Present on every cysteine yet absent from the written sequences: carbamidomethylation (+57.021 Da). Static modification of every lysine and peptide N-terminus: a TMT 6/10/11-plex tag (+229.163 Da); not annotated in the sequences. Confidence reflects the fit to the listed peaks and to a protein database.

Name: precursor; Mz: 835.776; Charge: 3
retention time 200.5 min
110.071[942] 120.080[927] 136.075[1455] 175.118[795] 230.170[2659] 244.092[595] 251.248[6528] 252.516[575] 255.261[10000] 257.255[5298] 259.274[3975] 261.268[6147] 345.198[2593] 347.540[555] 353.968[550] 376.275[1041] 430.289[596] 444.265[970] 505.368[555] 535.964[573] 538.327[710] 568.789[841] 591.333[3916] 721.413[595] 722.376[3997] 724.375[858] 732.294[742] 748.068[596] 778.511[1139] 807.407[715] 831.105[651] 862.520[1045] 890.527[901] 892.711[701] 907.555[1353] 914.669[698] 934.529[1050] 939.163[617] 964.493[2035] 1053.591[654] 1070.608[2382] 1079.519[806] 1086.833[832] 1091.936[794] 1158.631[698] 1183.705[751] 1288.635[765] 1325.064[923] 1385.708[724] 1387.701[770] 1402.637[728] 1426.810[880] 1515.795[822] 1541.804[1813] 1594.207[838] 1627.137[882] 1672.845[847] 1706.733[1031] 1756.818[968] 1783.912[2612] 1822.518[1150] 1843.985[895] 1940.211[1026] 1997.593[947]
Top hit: DVFMLEDNELYEVFKR (confidence 99%)
Mods: only the fixed ones
Formula: C109[13C]8H179N23[15N]2O33S
Theoretical neutral mass: 2504.3027 Da
Matched intensity: 34%
Backbone bonds with an ion: 11 of 15
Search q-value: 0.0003
Residues the ladder does not order: L5-E6, N8-E9, V13-K15
Matched peaks: y1 at 175.118, y4 at 778.511, y5 at 907.555, y6 at 1070.608, y7 at 1183.705, y9 at 1426.810, y10 at 1541.804, y12 at 1783.912, b1 at 345.198, b2 at 444.265, b3 at 591.333, b4 at 722.376, b6 at 964.493, b7 at 1079.519, y5-NH3 at 890.527, y6-NH3 at 1053.591, immonium F at 120.080, immonium Y at 136.075, tag ion at 230.170

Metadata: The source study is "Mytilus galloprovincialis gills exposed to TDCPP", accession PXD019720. Taxonomy: Mytilus galloprovincialis. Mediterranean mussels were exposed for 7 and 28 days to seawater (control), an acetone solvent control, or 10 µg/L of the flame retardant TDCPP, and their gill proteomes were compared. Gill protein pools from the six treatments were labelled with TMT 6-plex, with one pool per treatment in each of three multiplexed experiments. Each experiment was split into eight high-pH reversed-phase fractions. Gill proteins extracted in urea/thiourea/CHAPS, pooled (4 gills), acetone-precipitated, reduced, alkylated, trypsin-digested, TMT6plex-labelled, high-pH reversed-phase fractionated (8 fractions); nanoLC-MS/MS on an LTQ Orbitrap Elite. The sample: run type: fraction series; material: gills; mixed conditions: control, solvent control (acetone) and TDCPP 10 µg/L at 7 and 28 days; extract: high pH reversed-phase peptide fraction; fraction: fraction 5. For digestion, trypsin was used. Mass spectrometer used: LTQ Orbitrap Elite.